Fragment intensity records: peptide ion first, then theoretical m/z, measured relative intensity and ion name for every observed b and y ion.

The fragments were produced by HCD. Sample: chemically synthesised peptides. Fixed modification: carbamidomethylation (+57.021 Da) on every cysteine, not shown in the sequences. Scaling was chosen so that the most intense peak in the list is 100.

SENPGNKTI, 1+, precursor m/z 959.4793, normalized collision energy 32
217.0819 <7> <b2>
331.1248 <13> <b3>
361.2445 <13> <y3>
475.2875 <8> <y4>
485.1991 <8> <b5>
532.3090 <3> <y5>
599.2420 <10> <b6>
629.3617 <100> <y6>
727.3369 <5> <b7>
743.4046 <18> <y7>
828.3846 <26> <b8>

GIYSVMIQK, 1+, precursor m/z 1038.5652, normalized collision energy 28
147.1128 <5> <y1>
171.1128 <4> <b2>
275.1714 <34> <y2>
334.1761 <14> <b3>
388.2554 <62> <y3>
421.2082 <26> <b4>
519.2960 <100> <y4>
520.2766 <40> <b5>
618.3643 <23> <y5>
651.3171 <83> <b6>
705.3964 <30> <y6>
764.4011 <43> <b7>
868.4597 <31> <y7>
892.4597 <12> <b8>

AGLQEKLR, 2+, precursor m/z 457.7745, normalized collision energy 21
129.0659 <3> <b2>
175.1190 <27> <y1>
242.1499 <29> <b3>
288.2030 <21> <y2>
337.2032 <31> <y5²⁺>
370.2085 <17> <b4>
393.7452 <83> <y6²⁺>
416.2980 <37> <y3>
422.2560 <100> <y7²⁺>
499.2511 <14> <b5>
545.3406 <73> <y4>
627.3461 <6> <b6>
673.3992 <81> <y5>
740.4301 <13> <b7>
786.4832 <9> <y6>
843.5047 <7> <y7>

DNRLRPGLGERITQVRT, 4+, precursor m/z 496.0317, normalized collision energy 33
328.1854 <67> <b5²⁺>
530.2989 <67> <y9²⁺>
532.6495 <33> <y14³⁺>
663.8781 <100> <y12²⁺>

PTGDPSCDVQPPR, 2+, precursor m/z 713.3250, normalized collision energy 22
199.1077 <10> <b2>
256.1292 <2> <b3>
369.2245 <51> <y3>
371.1561 <88> <b4>
497.2831 <8> <y4>
528.2505 <25> <y9²⁺>
596.3515 <13> <y5>
614.2748 <9> <y11²⁺>
664.7986 <13> <y12²⁺>
711.3784 <2> <y6>
830.2985 <13> <b8>
871.4091 <2> <y7>
929.3669 <5> <b9>
958.4411 <2> <y8>
1055.4939 <100> <y9>
1057.4255 <31> <b10>
1170.5208 <3> <y10>
1227.5422 <16> <y11>
1328.5900 <5> <y12>

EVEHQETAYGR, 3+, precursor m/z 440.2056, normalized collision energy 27
175.1190 <8> <y1>
198.1055 <8> <y3²⁺>
229.1183 <3> <b2>
232.1404 <33> <y2>
233.6241 <3> <y4²⁺>
284.1479 <2> <y5²⁺>
395.2037 <100> <y3>
466.2408 <79> <y4>
481.2279 <14> <y8²⁺>
545.7493 <11> <y9²⁺>
567.2885 <32> <y5>
595.2834 <4> <y10²⁺>
696.3311 <6> <y6>
752.3210 <2> <b6>
824.3897 <10> <y7>
853.3687 <1> <b7>

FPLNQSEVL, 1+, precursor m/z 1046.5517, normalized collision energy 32
245.1284 <69> <b2>
358.2125 <41> <b3>
472.2554 <94> <b4>
600.3140 <100> <b5>
687.3461 <41> <b6>
816.3887 <98> <b7>
899.4833 <30> <y8>
915.4570 <55> <b8>

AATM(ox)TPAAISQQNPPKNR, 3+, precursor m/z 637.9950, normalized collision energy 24
143.0815 <4> <b2>
244.1292 <5> <b3>
306.1848 <3> <y5²⁺>
391.1646 <3> <b4>
492.2122 <7> <b5>
514.3096 <1> <y4>
534.7809 <4> <y9²⁺>
591.3229 <3> <y10²⁺>
611.3624 <7> <y5>
626.8415 <3> <y11²⁺>
662.3600 <3> <y12²⁺>
710.8864 <100> <y13²⁺>
725.4053 <3> <y6>
761.4102 <43> <y14²⁺>
834.9279 <19> <y15²⁺>
853.4639 <3> <y7>
885.4518 <15> <y16²⁺>
1068.5544 <1> <y9>

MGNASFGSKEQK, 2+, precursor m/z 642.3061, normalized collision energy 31
147.1128 <19> <y1>
189.0692 <14> <b2>
275.1714 <17> <y2>
303.1122 <68> <b3>
374.1493 <26> <b4>
404.2140 <9> <y3>
412.2191 <2> <y7²⁺>
455.7351 <10> <y8²⁺>
461.1813 <8> <b5>
491.2536 <10> <y9²⁺>
505.2240 <4> <b10²⁺>
532.3090 <8> <y4>
548.2751 <24> <y10²⁺>
569.2533 <2> <b11²⁺>
576.7858 <41> <y11²⁺>
608.2497 <3> <b6>
619.3409 <13> <y5>
665.2712 <2> <b7>
676.3624 <63> <y6>
823.4308 <63> <y7>
880.3982 <3> <b9>
910.4629 <100> <y8>
981.5000 <30> <y9>
1009.4407 <13> <b10>
1095.5430 <9> <y10>
1137.4994 <12> <b11>
1152.5643 <17> <y11>

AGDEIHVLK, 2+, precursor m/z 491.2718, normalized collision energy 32
129.0659 <56> <b2>
147.1128 <100> <y1>
244.0928 <50> <b3>
248.6657 <3> <y4²⁺>
260.1969 <62> <y2>
305.2078 <3> <y5²⁺>
359.2653 <39> <y3>
369.7291 <13> <y6²⁺>
373.1354 <25> <b4>
418.2191 <2> <b8²⁺>
427.2425 <39> <y7²⁺>
455.7533 <79> <y8²⁺>
486.2195 <4> <b5>
496.3242 <79> <y4>
609.4083 <55> <y5>
623.2784 <35> <b6>
722.3468 <31> <b7>
738.4509 <34> <y6>
835.4308 <14> <b8>
853.4778 <43> <y7>
910.4993 <53> <y8>

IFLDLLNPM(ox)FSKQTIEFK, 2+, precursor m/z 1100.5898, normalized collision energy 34
147.1128 <15> <y1>
261.1598 <80> <b2>
294.1812 <39> <y2>
374.2438 <17> <b3>
423.2238 <16> <y3>
489.2708 <100> <b4>
536.3079 <6> <y4>
602.3548 <47> <b5>
637.3555 <13> <y5>
686.3525 <14> <y11²⁺>
715.4389 <9> <b6>
743.3740 <4> <y12²⁺>
765.4141 <11> <y6>
829.4818 <6> <b7>
893.5091 <8> <y7>
980.5411 <17> <y8>
1127.6095 <13> <y9>
1274.6449 <6> <y10>
1371.6978 <43> <y11>
1485.7406 <17> <y12>
1598.8247 <5> <y13>

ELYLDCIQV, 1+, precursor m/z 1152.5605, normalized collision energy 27
243.1339 <18> <b2>
246.1448 <26> <y2>
406.1973 <32> <b3>
519.2813 <36> <b4>
634.3083 <38> <b5>
747.3705 <12> <y6>
794.3389 <100> <b6>
907.4230 <46> <b7>
910.4339 <18> <y7>
1035.4816 <35> <b8>